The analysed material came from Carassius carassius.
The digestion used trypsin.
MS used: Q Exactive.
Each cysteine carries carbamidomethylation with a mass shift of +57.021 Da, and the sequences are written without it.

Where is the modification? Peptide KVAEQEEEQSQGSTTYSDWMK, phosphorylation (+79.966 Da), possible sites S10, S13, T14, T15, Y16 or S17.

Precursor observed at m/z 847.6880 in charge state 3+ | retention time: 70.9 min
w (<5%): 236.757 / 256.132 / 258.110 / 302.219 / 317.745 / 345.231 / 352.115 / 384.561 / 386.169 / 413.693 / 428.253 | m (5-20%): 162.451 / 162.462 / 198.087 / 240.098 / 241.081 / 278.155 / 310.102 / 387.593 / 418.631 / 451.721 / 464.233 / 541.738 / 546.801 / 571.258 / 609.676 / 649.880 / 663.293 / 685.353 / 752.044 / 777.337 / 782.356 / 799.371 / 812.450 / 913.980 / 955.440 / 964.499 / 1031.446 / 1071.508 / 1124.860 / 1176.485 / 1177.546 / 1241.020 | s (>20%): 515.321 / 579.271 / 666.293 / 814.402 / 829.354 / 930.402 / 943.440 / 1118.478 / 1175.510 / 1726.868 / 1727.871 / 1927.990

S10 fits y9 at 1118.478 and y10 at 1175.510; the alternative, S13, fails to. Placement on S10 fits y8 at 1031.446, y9 at 1118.478 and y10 at 1175.510; placement on T14 does not. ion(s): y7 at 930.402, y9 at 1118.478 and y10 at 1175.510 | fits: S10 | does not fit: T15. site: S10 | peptide: KVAEQEEEQS(ph)QGSTTYSDWMK.

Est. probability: 99%
Fragment ions:
- y2, 278.16
- b4, 428.25
- y3, 464.23
- b12-H3PO4++, 663.29
- y5, 666.29
- b6, 685.35
- b7, 814.40
- y6, 829.35
- y7, 930.40
- b8, 943.44
- y8, 1031.45
- b9, 1071.51
- y9, 1118.48
- y10, 1175.51